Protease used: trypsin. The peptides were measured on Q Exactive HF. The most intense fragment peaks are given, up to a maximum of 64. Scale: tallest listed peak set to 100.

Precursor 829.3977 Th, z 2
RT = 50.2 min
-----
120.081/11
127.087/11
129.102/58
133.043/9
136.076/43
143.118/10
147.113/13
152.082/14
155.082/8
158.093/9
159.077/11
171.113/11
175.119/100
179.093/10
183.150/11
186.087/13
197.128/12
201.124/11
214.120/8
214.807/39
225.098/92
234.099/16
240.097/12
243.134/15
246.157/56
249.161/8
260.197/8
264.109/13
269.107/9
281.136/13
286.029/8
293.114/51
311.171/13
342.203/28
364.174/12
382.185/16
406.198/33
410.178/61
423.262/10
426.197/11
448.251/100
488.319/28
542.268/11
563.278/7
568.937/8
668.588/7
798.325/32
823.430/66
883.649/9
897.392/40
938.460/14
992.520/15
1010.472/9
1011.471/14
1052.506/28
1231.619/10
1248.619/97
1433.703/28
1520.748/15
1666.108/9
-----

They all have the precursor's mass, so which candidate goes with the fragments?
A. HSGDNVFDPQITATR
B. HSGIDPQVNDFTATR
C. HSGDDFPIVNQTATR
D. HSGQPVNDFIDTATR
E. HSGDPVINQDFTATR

D, peptide HSGQPVNDFIDTATR.

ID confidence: 99%
Peaks accounted for:
m/z 120.08: imm F
m/z 158.09: y1-NH3
m/z 175.12: y1
m/z 186.09: int(GQ)
m/z 197.13: int(PV)
m/z 214.12: int(VN)
m/z 225.10: b2
m/z 264.11: b3-H2O
m/z 311.17: int(PVN)
m/z 382.19: a4
m/z 410.18: b4
m/z 426.20: int(PVND)
m/z 448.25: y4
m/z 563.28: y5
m/z 823.43: y7
m/z 938.46: y8
m/z 1052.51: y9
m/z 1248.62: y11
m/z 1433.70: y13